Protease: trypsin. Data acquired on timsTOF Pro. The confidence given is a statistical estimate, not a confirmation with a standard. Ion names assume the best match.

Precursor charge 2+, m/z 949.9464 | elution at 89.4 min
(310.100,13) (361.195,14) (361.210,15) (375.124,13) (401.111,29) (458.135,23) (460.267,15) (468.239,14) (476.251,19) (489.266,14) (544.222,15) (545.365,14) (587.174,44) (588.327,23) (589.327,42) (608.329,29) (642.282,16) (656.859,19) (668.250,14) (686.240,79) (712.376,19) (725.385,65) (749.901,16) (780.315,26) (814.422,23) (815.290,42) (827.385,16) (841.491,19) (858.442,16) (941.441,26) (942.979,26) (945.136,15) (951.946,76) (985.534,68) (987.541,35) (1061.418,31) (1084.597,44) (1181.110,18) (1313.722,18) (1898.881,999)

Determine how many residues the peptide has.
15 residues long.

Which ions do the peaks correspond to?
1898.881 precursor; 686.240 b6; 985.534 y7; 725.385 y5; 587.174 b5; 1084.597 y8; 815.290 b7; 1061.418 b9; 401.111 b3; 941.441 precursor-17^2+; 588.327 y4; 458.135 b4; 814.422 y13^2+; 656.859 y10^2+; 712.376 y11-18^2+; 749.901 y12^2+; 460.267 y3; 361.195 y2; 489.266 internal-EVFI

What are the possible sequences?
[-17.0265]-QC[+57.0215]EGEVEVFIHQVWR - high

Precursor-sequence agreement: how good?
Since the calculated m/z is 949.9463, the error works out to +0.1 ppm.

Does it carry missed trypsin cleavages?
It has none.

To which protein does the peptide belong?
SRCR domain-containing protein (A0A8C2GD36, Cyprinus carpio), residues 545 to 559; number of other genes with the same peptide: 12.